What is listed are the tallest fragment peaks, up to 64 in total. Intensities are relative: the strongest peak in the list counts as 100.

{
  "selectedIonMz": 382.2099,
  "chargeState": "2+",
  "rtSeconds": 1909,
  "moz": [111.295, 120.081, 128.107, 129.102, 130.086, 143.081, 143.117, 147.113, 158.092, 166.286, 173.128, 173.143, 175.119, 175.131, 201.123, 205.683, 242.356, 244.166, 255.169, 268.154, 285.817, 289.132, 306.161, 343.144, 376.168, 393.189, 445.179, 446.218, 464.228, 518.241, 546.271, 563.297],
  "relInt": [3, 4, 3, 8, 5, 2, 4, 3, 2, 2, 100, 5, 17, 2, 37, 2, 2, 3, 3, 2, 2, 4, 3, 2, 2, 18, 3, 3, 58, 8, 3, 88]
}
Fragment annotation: y1 +R at 175.119, y2 +M at 306.161, y3 +S at 393.189, y4 +A at 464.228, y5 +V at 563.297, b2 +SL at 201.123, y1-NH3 at 158.092, y2-NH3 at 289.132, y3-NH3 at 376.168, y4-H2O at 446.218, y5-NH3 at 546.271, a2 at 173.128
Best match: SLVASMR (very high)
Share of listed intensity explained: 83% | Residues the ladder does not order: S1-L2

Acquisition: In terms of species, the sample is from Homo sapiens. The digestion used trypsin. Fragmentation = HCD.